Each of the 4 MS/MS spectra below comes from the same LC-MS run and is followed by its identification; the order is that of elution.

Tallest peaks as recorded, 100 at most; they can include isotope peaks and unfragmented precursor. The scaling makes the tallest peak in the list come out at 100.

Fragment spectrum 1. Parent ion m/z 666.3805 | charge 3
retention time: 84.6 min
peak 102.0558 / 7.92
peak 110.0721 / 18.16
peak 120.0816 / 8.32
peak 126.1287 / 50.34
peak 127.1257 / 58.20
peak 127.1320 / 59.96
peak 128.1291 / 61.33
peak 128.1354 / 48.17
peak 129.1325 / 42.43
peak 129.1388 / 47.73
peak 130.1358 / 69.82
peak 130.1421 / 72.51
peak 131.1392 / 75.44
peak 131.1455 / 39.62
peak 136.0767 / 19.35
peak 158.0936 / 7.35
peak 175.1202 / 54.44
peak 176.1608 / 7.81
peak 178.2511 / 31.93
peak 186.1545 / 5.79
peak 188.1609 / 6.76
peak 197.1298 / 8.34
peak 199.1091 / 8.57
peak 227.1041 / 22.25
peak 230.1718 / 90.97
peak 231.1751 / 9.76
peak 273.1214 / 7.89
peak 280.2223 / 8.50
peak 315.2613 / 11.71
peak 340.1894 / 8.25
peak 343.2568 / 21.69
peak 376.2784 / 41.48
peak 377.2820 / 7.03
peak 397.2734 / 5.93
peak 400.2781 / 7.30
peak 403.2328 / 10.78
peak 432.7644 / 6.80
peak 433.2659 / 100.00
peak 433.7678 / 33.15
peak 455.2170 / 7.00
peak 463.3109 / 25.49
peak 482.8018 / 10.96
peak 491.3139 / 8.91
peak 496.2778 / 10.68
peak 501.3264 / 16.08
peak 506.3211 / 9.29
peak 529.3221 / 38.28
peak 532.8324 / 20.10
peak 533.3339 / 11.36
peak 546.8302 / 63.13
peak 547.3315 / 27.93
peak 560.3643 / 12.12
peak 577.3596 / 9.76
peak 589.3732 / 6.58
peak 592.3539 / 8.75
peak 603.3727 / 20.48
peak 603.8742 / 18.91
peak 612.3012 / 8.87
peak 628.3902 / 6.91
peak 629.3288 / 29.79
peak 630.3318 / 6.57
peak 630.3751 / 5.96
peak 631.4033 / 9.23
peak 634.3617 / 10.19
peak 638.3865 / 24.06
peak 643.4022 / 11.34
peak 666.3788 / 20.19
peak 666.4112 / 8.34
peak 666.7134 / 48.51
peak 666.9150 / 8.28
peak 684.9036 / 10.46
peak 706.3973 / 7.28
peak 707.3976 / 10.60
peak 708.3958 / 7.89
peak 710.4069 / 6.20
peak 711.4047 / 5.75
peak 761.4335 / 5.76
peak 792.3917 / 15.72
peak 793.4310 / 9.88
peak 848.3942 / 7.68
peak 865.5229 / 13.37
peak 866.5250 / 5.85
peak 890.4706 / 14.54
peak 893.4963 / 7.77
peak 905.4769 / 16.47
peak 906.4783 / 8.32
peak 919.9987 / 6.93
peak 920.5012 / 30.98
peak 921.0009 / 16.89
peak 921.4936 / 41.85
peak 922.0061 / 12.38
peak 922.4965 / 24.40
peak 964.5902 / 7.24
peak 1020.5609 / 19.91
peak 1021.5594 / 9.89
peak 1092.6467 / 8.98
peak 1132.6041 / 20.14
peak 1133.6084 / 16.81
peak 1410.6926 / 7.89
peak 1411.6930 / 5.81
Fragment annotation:
imm. E 102.0558
reporter ion 126.1287
reporter ion 127.1257
reporter ion 127.1320
reporter ion 128.1291
reporter ion 128.1354
reporter ion 129.1325
reporter ion 129.1388
reporter ion 130.1358
reporter ion 130.1421
reporter ion 131.1392
reporter ion 131.1455
imm. Y 136.0767
y(1)-NH3 158.0936
y(1) 175.1202
whole tag 230.1718
whole tag iso1 231.1751
y(2)-NH3 273.1214
int PEI 340.1894
y(3) 403.2328
b(3)(2+) 433.2659
b(3)(2+) iso1 433.7678
int PEID 455.2170
b(4)(2+) 482.8018
b(5)(2+) 546.8302
b(5)(2+) iso1 547.3315
b(6)(2+) 603.3727
b(6)(2+) iso1 603.8742
y(5)-NH3 612.3012
y(5) 629.3288
y(5) iso1 630.3318
precursor(3+) 666.3788
b(7)(2+) 684.9036
y(6) 792.3917
b(3) 865.5229
b(3) iso1 866.5250
y(7) 905.4769
y(7) iso1 906.4783
b(4) 964.5902
b(5) 1092.6467
y(9) 1132.6041
y(9) iso1 1133.6084
y(11) 1410.6926
y(11) iso1 1411.6930
Interpretation: [TMT6plex]-K[TMT6plex]YDVQLYPEIDR (confident, 99%)
Error: +8.1 ppm
Protein: REase associating with pPIWI RE domain-containing protein (Dhaf_0645, B8FVS4)
Residues whose order the peaks leave open: Y2-D3, P8-E9, I10-D11

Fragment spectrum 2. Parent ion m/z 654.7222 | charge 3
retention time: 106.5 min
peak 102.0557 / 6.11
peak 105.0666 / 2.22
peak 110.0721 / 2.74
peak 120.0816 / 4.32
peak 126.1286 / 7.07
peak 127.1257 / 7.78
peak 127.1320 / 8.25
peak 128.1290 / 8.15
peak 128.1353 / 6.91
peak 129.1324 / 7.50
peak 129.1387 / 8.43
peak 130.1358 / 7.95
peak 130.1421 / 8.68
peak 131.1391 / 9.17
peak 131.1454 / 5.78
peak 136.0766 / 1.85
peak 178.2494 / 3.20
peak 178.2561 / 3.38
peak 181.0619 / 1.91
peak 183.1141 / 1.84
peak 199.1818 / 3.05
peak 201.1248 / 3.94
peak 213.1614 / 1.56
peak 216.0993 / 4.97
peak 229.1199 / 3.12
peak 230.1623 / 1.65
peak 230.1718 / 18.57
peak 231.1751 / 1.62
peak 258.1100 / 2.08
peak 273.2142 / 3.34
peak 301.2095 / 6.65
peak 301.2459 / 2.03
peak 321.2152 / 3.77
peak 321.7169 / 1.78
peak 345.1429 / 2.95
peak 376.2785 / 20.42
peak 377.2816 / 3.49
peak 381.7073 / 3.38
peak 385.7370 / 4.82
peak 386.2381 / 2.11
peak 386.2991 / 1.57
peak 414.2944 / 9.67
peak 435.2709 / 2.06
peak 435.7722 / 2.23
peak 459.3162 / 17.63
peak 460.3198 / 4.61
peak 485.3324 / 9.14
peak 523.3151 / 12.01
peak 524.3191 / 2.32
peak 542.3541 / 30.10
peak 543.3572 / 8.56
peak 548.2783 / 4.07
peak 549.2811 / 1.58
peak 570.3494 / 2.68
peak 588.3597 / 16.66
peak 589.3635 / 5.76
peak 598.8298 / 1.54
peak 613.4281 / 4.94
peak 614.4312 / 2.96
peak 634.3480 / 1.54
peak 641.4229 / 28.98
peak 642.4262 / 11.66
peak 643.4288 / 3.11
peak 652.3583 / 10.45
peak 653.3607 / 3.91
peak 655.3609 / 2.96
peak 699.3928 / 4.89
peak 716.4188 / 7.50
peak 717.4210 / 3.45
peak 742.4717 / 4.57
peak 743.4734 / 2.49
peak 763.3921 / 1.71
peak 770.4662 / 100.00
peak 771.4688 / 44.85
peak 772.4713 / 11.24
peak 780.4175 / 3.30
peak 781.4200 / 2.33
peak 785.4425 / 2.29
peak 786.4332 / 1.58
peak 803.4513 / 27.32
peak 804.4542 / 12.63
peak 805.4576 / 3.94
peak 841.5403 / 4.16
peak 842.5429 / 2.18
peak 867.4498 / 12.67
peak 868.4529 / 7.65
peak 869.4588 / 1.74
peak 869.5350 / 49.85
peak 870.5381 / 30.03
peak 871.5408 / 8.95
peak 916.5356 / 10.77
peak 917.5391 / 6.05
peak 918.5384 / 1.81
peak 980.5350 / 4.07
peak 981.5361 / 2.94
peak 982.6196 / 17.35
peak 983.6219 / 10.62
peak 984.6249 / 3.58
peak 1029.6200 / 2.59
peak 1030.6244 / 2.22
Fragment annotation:
imm. E 102.0557
reporter ion 126.1286
reporter ion 127.1257
reporter ion 127.1320
reporter ion 128.1290
reporter ion 128.1353
reporter ion 129.1324
reporter ion 129.1387
reporter ion 130.1358
reporter ion 130.1421
reporter ion 131.1391
reporter ion 131.1454
int IS-H2O 183.1141
int IS 201.1248
int VI 213.1614
int SQ 216.0993
int VE 229.1199
whole tag 230.1718
whole tag iso1 231.1751
int QE 258.1100
a(1) 273.2142
b(1) 301.2095
int SQE 345.1429
y(1) 376.2785
y(1) iso1 377.2816
y(4)-H2O(2+) 381.7073
a(2) 386.2991
b(2) 414.2944
y(2)-CH4SO 459.3162
y(2)-CH4SO iso1 460.3198
b(3) 485.3324
y(2) 523.3151
y(2) iso1 524.3191
b(4) 542.3541
b(4) iso1 543.3572
y(3)-CH4SO 588.3597
y(3)-CH4SO iso1 589.3635
a(5) 613.4281
a(5) iso1 614.4312
y(3)-H2O 634.3480
b(5) 641.4229
b(5) iso1 642.4262
b(5) iso2 643.4288
y(3) 652.3583
y(3) iso1 653.3607
y(4)-CH4SO 716.4188
y(4)-CH4SO iso1 717.4210
a(6) 742.4717
a(6) iso1 743.4734
y(4)-NH3 763.3921
b(6) 770.4662
b(6) iso1 771.4688
b(6) iso2 772.4713
y(4) 780.4175
y(4) iso1 781.4200
y(5)-CH4SO 803.4513
y(5)-CH4SO iso1 804.4542
y(5)-CH4SO iso2 805.4576
a(7) 841.5403
a(7) iso1 842.5429
y(5) 867.4498
y(5) iso1 868.4529
y(5) iso2 869.4588
b(7) 869.5350
b(7) iso1 870.5381
b(7) iso2 871.5408
y(6)-CH4SO 916.5356
y(6)-CH4SO iso1 917.5391
y(6)-CH4SO iso2 918.5384
y(6) 980.5350
y(6) iso1 981.5361
b(8) 982.6196
b(8) iso1 983.6219
b(8) iso2 984.6249
y(7)-CH4SO 1029.6200
y(7)-CH4SO iso1 1030.6244
Interpretation: [TMT6plex]-ALAGVEVIISQEM[Oxidation]K[TMT6plex] (confident, 99%)
Error: +8.9 ppm
Protein: GTP cyclohydrolase 1 type 2 homolog (Dhaf_4214, B8FTX9)
Residues whose order the peaks leave open: none

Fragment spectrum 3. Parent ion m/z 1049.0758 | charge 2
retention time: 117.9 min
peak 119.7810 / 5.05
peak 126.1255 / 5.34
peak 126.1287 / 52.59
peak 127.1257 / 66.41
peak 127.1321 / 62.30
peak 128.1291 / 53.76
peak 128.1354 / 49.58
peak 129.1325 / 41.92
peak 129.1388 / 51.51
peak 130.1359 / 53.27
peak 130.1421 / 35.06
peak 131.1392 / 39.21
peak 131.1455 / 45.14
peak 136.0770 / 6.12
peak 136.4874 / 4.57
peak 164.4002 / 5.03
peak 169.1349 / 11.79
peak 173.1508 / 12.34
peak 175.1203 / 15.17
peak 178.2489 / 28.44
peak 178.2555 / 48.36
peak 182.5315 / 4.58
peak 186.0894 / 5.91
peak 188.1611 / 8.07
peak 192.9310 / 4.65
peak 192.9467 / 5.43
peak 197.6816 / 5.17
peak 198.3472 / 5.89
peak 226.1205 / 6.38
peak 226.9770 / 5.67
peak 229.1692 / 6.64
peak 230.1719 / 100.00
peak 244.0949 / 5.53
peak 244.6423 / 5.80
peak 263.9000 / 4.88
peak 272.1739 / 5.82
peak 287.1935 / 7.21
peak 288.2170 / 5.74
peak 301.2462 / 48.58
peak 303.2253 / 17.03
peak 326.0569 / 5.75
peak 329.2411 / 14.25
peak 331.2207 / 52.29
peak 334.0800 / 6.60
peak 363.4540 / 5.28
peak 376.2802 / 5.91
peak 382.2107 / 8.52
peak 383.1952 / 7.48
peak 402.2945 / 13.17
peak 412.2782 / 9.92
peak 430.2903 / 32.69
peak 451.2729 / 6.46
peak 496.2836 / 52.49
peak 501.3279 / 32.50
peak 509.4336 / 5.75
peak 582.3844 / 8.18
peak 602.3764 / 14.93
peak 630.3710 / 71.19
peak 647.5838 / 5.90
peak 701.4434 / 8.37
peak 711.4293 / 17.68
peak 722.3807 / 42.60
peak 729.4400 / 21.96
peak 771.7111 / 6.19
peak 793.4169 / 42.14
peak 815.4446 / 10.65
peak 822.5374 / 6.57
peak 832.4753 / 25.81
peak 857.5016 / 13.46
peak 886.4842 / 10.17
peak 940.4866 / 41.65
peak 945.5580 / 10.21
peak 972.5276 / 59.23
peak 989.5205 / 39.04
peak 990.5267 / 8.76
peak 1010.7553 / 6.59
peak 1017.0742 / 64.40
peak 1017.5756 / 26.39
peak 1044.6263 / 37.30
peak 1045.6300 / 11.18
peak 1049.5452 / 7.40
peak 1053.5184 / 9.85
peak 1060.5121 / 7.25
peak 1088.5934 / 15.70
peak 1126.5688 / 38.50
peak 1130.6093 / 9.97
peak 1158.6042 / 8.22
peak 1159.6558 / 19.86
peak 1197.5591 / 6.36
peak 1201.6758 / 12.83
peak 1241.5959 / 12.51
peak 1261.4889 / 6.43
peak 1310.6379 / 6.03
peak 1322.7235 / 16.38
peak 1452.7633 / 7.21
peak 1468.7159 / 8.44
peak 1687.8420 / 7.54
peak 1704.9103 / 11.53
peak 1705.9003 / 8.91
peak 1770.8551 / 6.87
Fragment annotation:
reporter ion 126.1255
reporter ion 126.1287
reporter ion 127.1257
reporter ion 127.1321
reporter ion 128.1291
reporter ion 128.1354
reporter ion 129.1325
reporter ion 129.1388
reporter ion 130.1359
reporter ion 130.1421
reporter ion 131.1392
reporter ion 131.1455
imm. Y 136.0770
y(1) 175.1203
whole tag 230.1719
a(1) 301.2462
b(1) 329.2411
b(2)-CH4SO 412.2782
y(3) 451.2729
b(4)-CH4SO 582.3844
b(5)-CH4SO 711.4293
y(7)-NH3 815.4446
y(7) 832.4753
y(8) 945.5580
b(7)-CH4SO 989.5205
b(7)-CH4SO iso1 990.5267
precursor-CH4SO(2+) 1017.0742
precursor-CH4SO(2+) iso1 1017.5756
y(9) 1044.6263
y(9) iso1 1045.6300
b(7) 1053.5184
b(8)-CH4SO 1088.5934
y(10) 1159.6558
b(9)-CH4SO 1201.6758
y(11) 1322.7235
y(15)-CH4SO 1704.9103
y(15)-CH4SO iso1 1705.9003
Interpretation: [TMT6plex]-VM[Oxidation]GLEYDVLPVANYLR (fairly confident, 90%)
Error: +9.1 ppm
Protein: Peptidase M24 (Dhaf_2855, B8FXF9)
Residues whose order the peaks leave open: M2-E5, P10-N13, Y14-L15

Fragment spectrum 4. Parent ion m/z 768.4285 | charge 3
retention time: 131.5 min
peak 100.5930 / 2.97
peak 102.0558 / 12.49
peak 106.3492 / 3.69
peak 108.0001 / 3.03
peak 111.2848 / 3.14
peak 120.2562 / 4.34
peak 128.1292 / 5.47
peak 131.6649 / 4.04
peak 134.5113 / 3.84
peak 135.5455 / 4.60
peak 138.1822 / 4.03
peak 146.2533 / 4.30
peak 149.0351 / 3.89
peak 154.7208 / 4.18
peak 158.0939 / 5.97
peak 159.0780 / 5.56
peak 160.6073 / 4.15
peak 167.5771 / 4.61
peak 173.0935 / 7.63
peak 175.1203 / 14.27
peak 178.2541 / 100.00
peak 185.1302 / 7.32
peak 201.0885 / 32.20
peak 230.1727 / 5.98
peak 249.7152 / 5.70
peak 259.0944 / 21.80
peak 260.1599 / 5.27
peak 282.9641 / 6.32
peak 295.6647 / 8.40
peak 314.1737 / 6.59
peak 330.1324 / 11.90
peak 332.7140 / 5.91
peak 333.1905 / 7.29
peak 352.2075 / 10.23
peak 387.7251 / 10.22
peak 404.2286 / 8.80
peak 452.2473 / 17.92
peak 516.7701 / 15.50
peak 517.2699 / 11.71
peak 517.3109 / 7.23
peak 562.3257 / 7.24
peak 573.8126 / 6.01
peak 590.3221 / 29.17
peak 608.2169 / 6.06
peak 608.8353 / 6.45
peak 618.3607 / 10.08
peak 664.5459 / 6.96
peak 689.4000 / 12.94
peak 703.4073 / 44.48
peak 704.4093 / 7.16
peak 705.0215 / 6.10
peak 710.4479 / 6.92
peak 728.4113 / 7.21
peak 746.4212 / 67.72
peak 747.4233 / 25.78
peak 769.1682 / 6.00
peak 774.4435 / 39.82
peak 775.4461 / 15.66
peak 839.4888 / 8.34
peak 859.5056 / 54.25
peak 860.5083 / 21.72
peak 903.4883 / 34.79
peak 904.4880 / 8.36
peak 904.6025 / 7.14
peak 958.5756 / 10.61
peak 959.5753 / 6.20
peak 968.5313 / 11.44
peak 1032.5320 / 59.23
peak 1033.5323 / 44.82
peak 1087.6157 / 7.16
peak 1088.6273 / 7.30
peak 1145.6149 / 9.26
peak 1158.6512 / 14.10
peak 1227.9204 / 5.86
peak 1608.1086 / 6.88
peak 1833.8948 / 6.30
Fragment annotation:
imm. E 102.0558
reporter ion 128.1292
y(1)-NH3 158.0939
int GT 159.0780
int AT 173.0935
y(1) 175.1203
int LA 185.1302
int AE 201.0885
whole tag 230.1727
int EE 259.0944
int LAE 314.1737
int AEE 330.1324
y(3) 333.1905
y(4) 404.2286
y(5) 517.3109
a(3) 562.3257
b(3) 590.3221
y(6) 618.3607
y(7) 689.4000
b(4) 703.4073
b(4) iso1 704.4093
b(5)-CH4SO 710.4479
y(8)-H2O 728.4113
y(8) 746.4212
y(8) iso1 747.4233
b(5) 774.4435
b(5) iso1 775.4461
b(6)-CH4SO 839.4888
y(9) 859.5056
y(9) iso1 860.5083
b(6) 903.4883
b(6) iso1 904.4880
y(10) 958.5756
y(10) iso1 959.5753
b(7)-CH4SO 968.5313
b(7) 1032.5320
b(7) iso1 1033.5323
y(11) 1087.6157
y(11) iso1 1088.6273
b(8) 1145.6149
y(12) 1158.6512
Interpretation: [TMT6plex]-NM[Oxidation]VLAEELAEVLGATLAGTR (confident, 99%)
Error: +10.0 ppm
Protein: Electron transfer flavoprotein alpha/beta-subunit (Dhaf_2775, B8FX80)
Residues whose order the peaks leave open: N1-V3, G18-T19

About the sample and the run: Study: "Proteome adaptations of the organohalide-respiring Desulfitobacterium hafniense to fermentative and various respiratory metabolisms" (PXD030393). Species sampled: Desulfitobacterium hafniense DCB-2. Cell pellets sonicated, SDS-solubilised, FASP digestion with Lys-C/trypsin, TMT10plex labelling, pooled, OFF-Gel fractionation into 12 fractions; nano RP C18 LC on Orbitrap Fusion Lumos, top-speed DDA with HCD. Sample conditions: strain: DCB-2; material: cells; extract: OFF-Gel peptide fraction; fraction: 02. Digestion: trypsin. These are HCD spectra acquired on Orbitrap Fusion Lumos.